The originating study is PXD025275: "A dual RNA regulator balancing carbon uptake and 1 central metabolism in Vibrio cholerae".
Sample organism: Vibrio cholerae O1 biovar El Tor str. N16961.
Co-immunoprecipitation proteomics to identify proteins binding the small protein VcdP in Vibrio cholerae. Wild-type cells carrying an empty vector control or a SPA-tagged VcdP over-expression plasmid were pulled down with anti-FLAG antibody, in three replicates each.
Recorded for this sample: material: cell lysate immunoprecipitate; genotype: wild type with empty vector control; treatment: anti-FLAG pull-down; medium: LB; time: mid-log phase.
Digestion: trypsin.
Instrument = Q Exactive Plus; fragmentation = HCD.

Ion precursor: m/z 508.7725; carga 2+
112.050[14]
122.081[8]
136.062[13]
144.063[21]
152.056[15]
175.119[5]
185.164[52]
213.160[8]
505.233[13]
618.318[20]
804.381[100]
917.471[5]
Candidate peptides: {"VIGELSGGER": "99%"}
Modifications: none
Calculated monoisotopic mass: 1015.5298 Da
Mass error: +0.6 ppm
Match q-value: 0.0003
Protein match: Energy-dependent translational throttle protein EttA (ettA, Q9KU31)
Protein positions: 441-450
Species: Vibrio cholerae
Measured neutral mass: 1015.530 Da
Residues whose order the peaks leave open: G3-E4, S6-E9
Ion assignments:
175.12	y1
185.16	a2
213.16	b2
505.23	y5
618.32	y6
804.38	y8
917.47	y9